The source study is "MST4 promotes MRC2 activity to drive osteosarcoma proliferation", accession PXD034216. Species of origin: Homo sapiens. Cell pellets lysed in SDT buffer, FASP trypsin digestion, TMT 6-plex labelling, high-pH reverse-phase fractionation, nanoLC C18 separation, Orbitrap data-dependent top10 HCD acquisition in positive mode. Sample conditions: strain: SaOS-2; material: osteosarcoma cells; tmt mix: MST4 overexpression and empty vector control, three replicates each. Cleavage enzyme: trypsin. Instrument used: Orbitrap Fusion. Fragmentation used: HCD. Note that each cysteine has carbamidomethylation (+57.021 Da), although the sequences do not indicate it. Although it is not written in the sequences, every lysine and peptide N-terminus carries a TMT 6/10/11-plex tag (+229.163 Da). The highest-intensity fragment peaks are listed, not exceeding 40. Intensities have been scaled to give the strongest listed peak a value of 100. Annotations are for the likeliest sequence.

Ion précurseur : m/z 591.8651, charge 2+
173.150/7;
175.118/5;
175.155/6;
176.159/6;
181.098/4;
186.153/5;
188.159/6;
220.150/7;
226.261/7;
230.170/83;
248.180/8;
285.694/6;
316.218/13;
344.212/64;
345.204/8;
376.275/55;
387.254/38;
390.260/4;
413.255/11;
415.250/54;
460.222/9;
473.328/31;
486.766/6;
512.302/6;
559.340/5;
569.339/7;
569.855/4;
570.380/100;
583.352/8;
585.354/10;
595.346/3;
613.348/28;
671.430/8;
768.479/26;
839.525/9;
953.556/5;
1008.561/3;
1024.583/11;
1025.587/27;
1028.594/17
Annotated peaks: whole tag (230.170) | a(1)+ (316.218) | b(1)+ (344.212) | y(1)+ (376.275) | a(2)+ (387.254) | b(2)+ (415.250) | y(2)+ (473.328) | b(3)+ (512.302) | y(3)+ (570.380) | precursor-NH3++ (583.352) | a(4)+ (585.354) | b(4)-H2O+ (595.346) | b(4)+ (613.348) | y(4)+ (671.430) | y(5)+ (768.479) | y(6)+ (839.525)
Interpretation: NAPTPPK [99%]
Molecular formula: C48[13C]8H93N11[15N]2O14
Calculated monoisotopic mass: 1181.7174 Da
Explained intensity: 75%
Cleavages seen: 6 of 6
Precursor neutral mass: 1181.716 Da